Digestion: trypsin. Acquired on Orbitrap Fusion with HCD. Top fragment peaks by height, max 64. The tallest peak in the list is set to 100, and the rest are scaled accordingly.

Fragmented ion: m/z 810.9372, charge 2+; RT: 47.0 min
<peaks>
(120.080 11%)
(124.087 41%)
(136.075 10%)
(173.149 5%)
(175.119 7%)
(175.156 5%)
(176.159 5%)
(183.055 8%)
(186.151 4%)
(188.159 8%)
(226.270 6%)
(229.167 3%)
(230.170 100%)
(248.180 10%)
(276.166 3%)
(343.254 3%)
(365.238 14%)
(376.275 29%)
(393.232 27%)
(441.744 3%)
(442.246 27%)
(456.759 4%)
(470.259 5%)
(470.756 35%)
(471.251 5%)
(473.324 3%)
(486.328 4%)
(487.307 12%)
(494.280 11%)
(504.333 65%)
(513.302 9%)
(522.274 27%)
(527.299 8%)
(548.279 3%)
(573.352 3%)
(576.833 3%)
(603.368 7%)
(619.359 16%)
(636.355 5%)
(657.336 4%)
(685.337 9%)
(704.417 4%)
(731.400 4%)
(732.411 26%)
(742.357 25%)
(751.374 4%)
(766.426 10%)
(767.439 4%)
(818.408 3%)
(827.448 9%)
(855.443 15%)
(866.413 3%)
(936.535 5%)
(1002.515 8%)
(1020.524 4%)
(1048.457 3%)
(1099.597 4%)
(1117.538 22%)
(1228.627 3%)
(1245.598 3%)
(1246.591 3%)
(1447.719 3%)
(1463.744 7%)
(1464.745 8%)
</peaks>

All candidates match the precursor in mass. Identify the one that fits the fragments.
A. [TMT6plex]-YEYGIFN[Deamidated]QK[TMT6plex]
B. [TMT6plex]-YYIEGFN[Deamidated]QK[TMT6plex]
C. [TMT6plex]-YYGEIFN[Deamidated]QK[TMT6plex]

A
The b and y ion matches total 15 for A, 10 for B and 11 for C.

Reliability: 99%
Marked peaks:
230.170 → tag ion
504.333 → y2
376.275 → y1
522.274 → b2
393.232 → b1
742.357 → b4
1117.538 → b7
619.359 → y3
855.443 → b5
365.238 → a1
487.307 → y2-17
120.080 → immonium F
494.280 → a2
766.426 → y4
136.075 → immonium Y
827.448 → a5
685.337 → b3
1002.515 → b6
936.535 → y6
1099.597 → y7
1228.627 → y8
1246.591 → b8 iso1
1245.598 → b8